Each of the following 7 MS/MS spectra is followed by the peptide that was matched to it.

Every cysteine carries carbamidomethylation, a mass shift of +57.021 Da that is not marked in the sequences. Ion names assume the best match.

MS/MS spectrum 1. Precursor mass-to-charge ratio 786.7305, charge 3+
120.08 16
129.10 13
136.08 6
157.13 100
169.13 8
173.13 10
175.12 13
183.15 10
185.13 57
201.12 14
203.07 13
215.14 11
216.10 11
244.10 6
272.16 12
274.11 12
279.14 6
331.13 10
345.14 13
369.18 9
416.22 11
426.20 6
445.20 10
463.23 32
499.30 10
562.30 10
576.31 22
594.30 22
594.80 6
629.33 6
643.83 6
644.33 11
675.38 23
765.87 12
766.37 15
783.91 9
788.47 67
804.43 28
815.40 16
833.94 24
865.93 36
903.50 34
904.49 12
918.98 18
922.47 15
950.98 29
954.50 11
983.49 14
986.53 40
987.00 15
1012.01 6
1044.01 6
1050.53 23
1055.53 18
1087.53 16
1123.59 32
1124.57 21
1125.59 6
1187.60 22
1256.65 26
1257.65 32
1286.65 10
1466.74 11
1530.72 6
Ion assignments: 175.12 [y1+ +R], 463.23 [y5+], 576.31 [y6+ +I], 675.38 [y7+ +V], 804.43 [y8+ +E], 903.50 [y9+ +V], 1050.53 [y10+ +M[+15.9949]], 1187.60 [y11+ +H], 594.30 [y11++], 1286.65 [y12+ +V], 643.83 [y12++], 1530.72 [y14+ +ED], 765.87 [y14++], 815.40 [y15++ +V], 865.93 [y16++ +T], 922.47 [y17++ +L], 950.98 [y18++ +G], 1044.01 [y20++ +DA], 1087.53 [y21++ +S], 185.13 [b2+ +AL], 272.16 [b3+ +S], 986.53 [y10-CH4SO+], 1123.59 [y11-CH4SO+], 562.30 [y11-CH4SO++], 1466.74 [y14-CH4SO+], 918.98 [y18-CH4SO++], 1012.01 [y20-CH4SO++], 1055.53 [y21-CH4SO++], 369.18 [b4-H2O+], 157.13 [a2+], 173.13 [int LS-CO], 201.12 [int LS], 203.07 [int SD], 215.14 [int LT], 244.10 [int DAG], 274.11 [int SDA], 331.13 [int SDAG], 445.20 [int TVED], 766.37 [y14++ 13C]
Top hit: ALSDAGLTVEDVHM[+15.9949]VEVIGSGSR
Certainty: 99%
Could also be: none close
Molecular formula: C98H164N28O37S
Backbone bonds with an ion: 16 of 22
Order taken from the database: A1-L2, D4-A5, E10-D11, G19-S22

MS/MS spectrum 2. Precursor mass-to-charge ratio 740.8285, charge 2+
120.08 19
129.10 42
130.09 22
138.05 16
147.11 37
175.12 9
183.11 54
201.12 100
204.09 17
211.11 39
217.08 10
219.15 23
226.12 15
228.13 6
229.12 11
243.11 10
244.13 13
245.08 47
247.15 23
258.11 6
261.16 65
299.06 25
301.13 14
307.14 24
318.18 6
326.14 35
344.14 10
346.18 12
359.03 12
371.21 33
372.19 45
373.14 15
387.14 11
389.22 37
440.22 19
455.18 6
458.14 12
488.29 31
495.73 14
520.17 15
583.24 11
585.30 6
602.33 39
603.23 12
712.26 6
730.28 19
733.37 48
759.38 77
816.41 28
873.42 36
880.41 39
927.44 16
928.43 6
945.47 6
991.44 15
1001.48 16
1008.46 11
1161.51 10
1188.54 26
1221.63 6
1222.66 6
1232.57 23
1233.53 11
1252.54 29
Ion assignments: 147.11 [y1+ +K], 261.16 [y2+ +N], 389.22 [y3+ +Q], 488.29 [y4+ +V], 602.33 [y5+ +N], 733.37 [y6+ +M], 880.41 [y7+ +M[+15.9949]], 1008.46 [y8+ +Q], 1252.54 [y10+ +DE], 229.12 [b2+ +EV], 344.14 [b3+ +D], 129.10 [y1-H2O+], 130.09 [y1-NH3+], 244.13 [y2-NH3+], 371.21 [y3-H2O+], 372.19 [y3-NH3+], 585.30 [y5-NH3+], 816.41 [y7-CH4SO+], 991.44 [y8-NH3+], 1188.54 [y10-CH4SO+], 211.11 [b2-H2O+], 326.14 [b3-H2O+], 455.18 [b4-H2O+], 583.24 [b5-H2O+], 730.28 [b6-H2O+], 201.12 [a2+], 217.08 [int DE-CO], 228.13 [int VQ], 243.11 [int QN], 245.08 [int DE], 258.11 [int EQ], 373.14 [int DEQ], 520.17 [int DEQM[+15.9949]]
Top hit: EVDEQM[+15.9949]MNVQNK
Certainty: 99%
Could also be: none close
Molecular formula: C58H97N17O24S2
Backbone bonds with an ion: 10 of 11
Order taken from the database: E1-V2

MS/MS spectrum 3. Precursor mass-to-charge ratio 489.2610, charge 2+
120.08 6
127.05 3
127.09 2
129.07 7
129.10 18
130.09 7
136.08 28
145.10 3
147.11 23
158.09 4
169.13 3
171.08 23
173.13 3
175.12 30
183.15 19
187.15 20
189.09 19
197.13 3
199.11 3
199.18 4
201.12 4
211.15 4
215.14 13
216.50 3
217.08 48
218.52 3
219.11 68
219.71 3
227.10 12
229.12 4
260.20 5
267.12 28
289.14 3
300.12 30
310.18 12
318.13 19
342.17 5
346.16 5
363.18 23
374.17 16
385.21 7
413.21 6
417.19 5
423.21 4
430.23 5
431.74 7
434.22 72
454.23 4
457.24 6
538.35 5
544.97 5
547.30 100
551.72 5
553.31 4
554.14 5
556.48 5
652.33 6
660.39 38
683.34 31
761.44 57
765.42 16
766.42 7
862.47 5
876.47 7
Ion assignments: 175.12 [y1+ +R], 363.18 [y3+ +GM], 434.22 [y4+ +A], 547.30 [y5+ +L], 660.39 [y6+ +L], 761.44 [y7+ +T], 876.47 [y8+ +D], 217.08 [b2+ +TD], 318.13 [b3+ +T], 158.09 [y1-NH3+], 289.14 [y2-NH3+], 346.16 [y3-NH3+], 417.19 [y4-NH3+], 300.12 [b3-H2O+], 413.21 [b4-H2O+], 189.09 [a2+], 129.07 [int AG], 187.15 [int TL-CO], 197.13 [int TL-H2O], 215.14 [int TL]
Top hit: TDTLLAGMR
Certainty: 99%
Could also be: none close
Molecular formula: C40H72N12O14S
Backbone bonds with an ion: 7 of 8
Order taken from the database: G7-M8

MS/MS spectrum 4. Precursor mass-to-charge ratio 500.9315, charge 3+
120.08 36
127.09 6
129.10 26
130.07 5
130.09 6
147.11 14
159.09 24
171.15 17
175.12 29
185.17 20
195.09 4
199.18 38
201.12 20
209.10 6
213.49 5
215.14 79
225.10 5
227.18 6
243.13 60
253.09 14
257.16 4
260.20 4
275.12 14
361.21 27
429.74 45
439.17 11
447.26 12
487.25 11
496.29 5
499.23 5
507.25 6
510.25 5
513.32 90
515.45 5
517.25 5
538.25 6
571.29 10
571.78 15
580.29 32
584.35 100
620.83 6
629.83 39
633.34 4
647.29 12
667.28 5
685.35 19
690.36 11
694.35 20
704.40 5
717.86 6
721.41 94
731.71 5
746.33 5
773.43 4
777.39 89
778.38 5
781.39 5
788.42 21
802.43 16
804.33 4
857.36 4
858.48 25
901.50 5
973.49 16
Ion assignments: 175.12 [y1+ +R], 513.32 [y4+ +PQL], 257.16 [y4++], 584.35 [y5+ +A], 721.41 [y6+ +H], 361.21 [y6++], 858.48 [y7+ +H], 429.74 [y7++], 973.49 [y8+ +D], 487.25 [y8++], 580.29 [y9++ +W], 629.83 [y10++ +V], 694.35 [y11++ +E], 243.13 [b2+ +IE], 496.29 [y4-NH3+], 571.29 [y9-H2O++], 571.78 [y9-NH3++], 620.83 [y10-H2O++], 685.35 [y11-H2O++], 215.14 [a2+], 209.10 [int HA], 225.10 [int DH-CO], 253.09 [int DH], 275.12 [int HH], 439.17 [int WDH], 538.25 [int VWDH], 159.09 [Imm-W]
Top hit: IEVWDHHAPQLR
Certainty: 99%
Could also be: none close
Molecular formula: C68H101N21O18
Backbone bonds with an ion: 9 of 11
Order taken from the database: P9-L11

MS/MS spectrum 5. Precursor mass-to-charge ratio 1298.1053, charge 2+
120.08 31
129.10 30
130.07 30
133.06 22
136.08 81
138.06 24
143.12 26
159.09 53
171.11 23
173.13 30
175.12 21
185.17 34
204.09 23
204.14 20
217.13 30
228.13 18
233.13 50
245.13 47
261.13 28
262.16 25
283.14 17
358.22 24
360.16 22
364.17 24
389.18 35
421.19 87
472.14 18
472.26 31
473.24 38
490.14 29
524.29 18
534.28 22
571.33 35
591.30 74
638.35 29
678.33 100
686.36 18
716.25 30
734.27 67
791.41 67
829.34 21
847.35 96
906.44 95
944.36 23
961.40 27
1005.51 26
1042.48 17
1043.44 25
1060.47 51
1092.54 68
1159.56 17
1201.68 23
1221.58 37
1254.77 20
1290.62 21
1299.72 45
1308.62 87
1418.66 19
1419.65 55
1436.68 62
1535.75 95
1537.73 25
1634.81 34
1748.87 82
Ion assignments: 204.14 [y2+ +GK], 364.17 [y3+ +C], 421.19 [y4+ +G], 534.28 [y5+ +L], 591.30 [y6+ +G], 678.33 [y7+ +S], 791.41 [y8+ +L], 906.44 [y9+ +D], 1005.51 [y10+ +V], 1092.54 [y11+ +S], 1221.58 [y12+ +E], 1308.62 [y13+ +S], 1436.68 [y14+ +Q], 1535.75 [y15+ +V], 1634.81 [y16+ +V], 1748.87 [y17+ +N], 490.14 [b5+], 734.27 [b7+ +PF], 847.35 [b8+ +I], 961.40 [b9+ +N], 1060.47 [b10+ +V], 129.10 [y1-H2O+], 1418.66 [y14-H2O+], 1419.65 [y14-NH3+], 1159.56 [y22-H2O++], 472.14 [b5-H2O+], 716.25 [b7-H2O+], 829.34 [b8-H2O+], 944.36 [b9-NH3+], 1043.44 [b10-NH3+], 143.12 [int GL-CO], 171.11 [int GL], 217.13 [int PF-CO], 228.13 [int IN], 245.13 [int PF], 358.22 [int PFI], 360.16 [int DPF], 472.26 [int PFIN], 473.24 [int DPFI], 571.33 [int PFINV], 120.08 [Imm-F]
Top hit: DGSDDPFINVVQSESVDLSGLGCGK
Certainty: 99%
Could also be: none close
Molecular formula: C108H171N29O43S
Backbone bonds with an ion: 18 of 24
Order taken from the database: D1-D5, P6-F7, G24-K25

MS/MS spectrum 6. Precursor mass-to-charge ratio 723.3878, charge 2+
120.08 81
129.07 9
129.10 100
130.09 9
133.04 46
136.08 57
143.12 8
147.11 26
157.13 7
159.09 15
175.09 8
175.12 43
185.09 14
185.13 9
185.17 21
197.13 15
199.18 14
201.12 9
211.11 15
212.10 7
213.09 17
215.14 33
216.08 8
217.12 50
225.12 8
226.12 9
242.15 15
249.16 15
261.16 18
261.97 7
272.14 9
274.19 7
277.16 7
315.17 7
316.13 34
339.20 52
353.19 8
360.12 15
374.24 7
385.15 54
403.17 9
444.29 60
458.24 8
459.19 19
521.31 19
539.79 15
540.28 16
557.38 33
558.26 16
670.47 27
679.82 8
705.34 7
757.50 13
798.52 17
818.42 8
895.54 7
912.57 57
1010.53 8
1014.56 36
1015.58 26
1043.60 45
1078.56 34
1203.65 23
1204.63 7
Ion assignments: 175.12 [y1+ +R], 274.19 [y2+ +V], 444.29 [y4+ +GL], 557.38 [y5+ +I], 670.47 [y6+ +L], 798.52 [y7+ +Q], 912.57 [y8+ +N], 1043.60 [y9+ +M], 1203.65 [y10+ +C], 403.17 [b3+ +ELC], 895.54 [y8-NH3+], 225.12 [b2-H2O+], 385.15 [b3-H2O+], 215.14 [a2+], 133.04 [Imm-C(cam)]
Top hit: ELCMNQLIGLVR
Certainty: 99%
Could also be: none close
Molecular formula: C61H108N18O18S2
Backbone bonds with an ion: 9 of 11
Order taken from the database: E1-L2, G9-L10

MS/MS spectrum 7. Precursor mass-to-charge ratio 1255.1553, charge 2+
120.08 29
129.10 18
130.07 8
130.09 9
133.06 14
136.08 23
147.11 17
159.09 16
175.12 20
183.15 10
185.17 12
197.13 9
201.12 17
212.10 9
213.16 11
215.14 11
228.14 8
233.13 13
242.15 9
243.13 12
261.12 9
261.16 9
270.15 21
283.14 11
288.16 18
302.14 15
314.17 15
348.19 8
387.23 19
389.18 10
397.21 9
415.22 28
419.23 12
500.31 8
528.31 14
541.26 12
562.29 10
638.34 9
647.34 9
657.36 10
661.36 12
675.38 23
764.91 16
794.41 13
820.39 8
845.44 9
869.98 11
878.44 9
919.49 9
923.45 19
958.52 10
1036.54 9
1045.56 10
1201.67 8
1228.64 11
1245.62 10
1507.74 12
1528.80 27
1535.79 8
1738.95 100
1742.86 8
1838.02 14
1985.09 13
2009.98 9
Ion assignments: 147.11 [y1+ +K], 261.16 [y2+ +N], 348.19 [y3+ +S], 419.23 [y4+ +A], 647.34 [y6+ +DL], 794.41 [y7+ +F], 923.45 [y8+ +E], 1036.54 [y9+ +I], 1507.74 [y13+], 2009.98 [y18+], 288.16 [b3+ +TSV], 387.23 [b4+ +V], 500.31 [b5+ +I], 129.10 [y1-H2O+], 130.09 [y1-NH3+], 270.15 [b3-H2O+], 1228.64 [b12-H2O+], 228.14 [int IGG], 120.08 [Imm-F]
Top hit: TSVVIGGFQLEDNLIEFDLASNK
Certainty: 99%
Could also be: none close
Molecular formula: C112H177N27O38
Backbone bonds with an ion: 12 of 22
Order taken from the database: T1-V3, G6-L10, E11-L14, D18-L19

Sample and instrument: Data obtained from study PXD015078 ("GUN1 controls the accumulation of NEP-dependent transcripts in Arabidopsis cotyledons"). Species: Arabidopsis thaliana. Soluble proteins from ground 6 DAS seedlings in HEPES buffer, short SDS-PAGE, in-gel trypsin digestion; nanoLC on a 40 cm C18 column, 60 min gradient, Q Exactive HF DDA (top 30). Peptides were produced with trypsin as the protease.